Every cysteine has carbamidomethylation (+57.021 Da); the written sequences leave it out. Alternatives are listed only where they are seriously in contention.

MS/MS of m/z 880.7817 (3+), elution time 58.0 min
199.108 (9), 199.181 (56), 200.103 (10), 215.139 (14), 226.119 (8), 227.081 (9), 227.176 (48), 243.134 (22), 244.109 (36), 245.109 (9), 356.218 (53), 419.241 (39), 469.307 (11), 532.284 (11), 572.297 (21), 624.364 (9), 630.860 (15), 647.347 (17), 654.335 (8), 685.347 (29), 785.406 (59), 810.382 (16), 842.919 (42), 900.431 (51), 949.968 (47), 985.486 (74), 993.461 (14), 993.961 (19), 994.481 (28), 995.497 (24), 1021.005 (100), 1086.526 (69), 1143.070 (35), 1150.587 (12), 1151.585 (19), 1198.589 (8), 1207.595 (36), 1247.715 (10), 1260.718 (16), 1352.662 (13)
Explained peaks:
m/z 1021.005: y18^2+
m/z 985.486: y17^2+
m/z 1086.526: y19^2+
m/z 785.406: y13^2+
m/z 199.181: a2
m/z 356.218: b3
m/z 900.431: y15^2+
m/z 227.176: b2
m/z 949.968: y16^2+
m/z 842.919: y14^2+
m/z 419.241: y3
m/z 1207.595: y21^2+
m/z 1143.070: y20^2+
m/z 685.347: y11^2+
m/z 243.134: LE internal
m/z 572.297: y9^2+
m/z 647.347: y5
m/z 215.139: LE-CO internal
m/z 1352.662: y11-NH3
m/z 469.307: b4
m/z 226.119: PQ internal
m/z 1198.589: y21-H2O^2+
Match: LLELMAAVDDSIPEPQRDIDRPF
How sure: near certain
Mods: none
Molecular formula: C116H186N30O38S
Calculated monoisotopic mass: 2639.3265 Da
Error: -1.2 ppm
Backbone bonds with an ion: 13 of 22
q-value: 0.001
Protein match: Elongation factor Tu (tuf, Q0RRS3)
Location: 191-213
Taxon: Frankia alni
Order not shown by the fragments: S11-I12, P13-E14, P15-D18, I19-D20, R21-F23

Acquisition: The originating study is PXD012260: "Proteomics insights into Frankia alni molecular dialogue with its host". The specimen is from Frankia alni ACN14a. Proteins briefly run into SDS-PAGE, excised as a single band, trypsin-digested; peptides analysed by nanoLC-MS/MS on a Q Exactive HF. Experimental condition: strain: ACN14a. Proteins were proteolysed with trypsin.